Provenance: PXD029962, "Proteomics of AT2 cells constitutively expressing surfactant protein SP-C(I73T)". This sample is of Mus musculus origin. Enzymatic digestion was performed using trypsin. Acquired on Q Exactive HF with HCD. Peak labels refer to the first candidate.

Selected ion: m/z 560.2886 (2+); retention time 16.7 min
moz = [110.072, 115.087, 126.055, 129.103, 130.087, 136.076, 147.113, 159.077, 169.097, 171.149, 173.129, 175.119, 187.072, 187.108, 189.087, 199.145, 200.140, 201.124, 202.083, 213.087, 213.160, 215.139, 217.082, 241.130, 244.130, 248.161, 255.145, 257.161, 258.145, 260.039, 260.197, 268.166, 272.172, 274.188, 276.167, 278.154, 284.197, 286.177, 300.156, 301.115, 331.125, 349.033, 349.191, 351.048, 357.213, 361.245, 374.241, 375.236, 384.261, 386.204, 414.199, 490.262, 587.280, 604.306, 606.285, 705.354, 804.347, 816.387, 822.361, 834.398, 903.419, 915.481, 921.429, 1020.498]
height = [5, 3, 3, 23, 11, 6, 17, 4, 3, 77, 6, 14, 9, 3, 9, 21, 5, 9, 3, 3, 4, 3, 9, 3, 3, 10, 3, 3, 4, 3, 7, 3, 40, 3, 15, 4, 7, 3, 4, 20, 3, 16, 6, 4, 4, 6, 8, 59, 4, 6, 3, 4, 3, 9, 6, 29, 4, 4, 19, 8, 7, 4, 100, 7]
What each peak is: 921.429 is y8, 171.149 is a2, 375.236 is y3, 705.354 is y6, 199.145 is b2, 217.082 is int(SE), 604.306 is y5, 189.087 is int(SE-CO), 834.398 is y7, 1020.498 is y9, 903.419 is y8-H2O, 490.262 is y4, 816.387 is y7-H2O, 331.125 is int(TND), 274.188 is y2, 169.097 is int(VS-H2O), 286.177 is b3, 587.280 is y5-NH3, 257.161 is y2-NH3, 268.166 is b3-H2O, 187.108 is int(VS)
First choice: VVSETNDTRV
Match probability: 0.99
Mods: none
Molecular formula: C45H78N14O19
Theoretical neutral mass: 1118.5568 Da
Share of listed intensity explained: 52%
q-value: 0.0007
Source protein: Keratin, type I cytoskeletal 18 (Krt18, P05784)
Residues: 411-420
Precursor neutral mass: 1118.563 Da
Residues the ladder does not order: R9-V10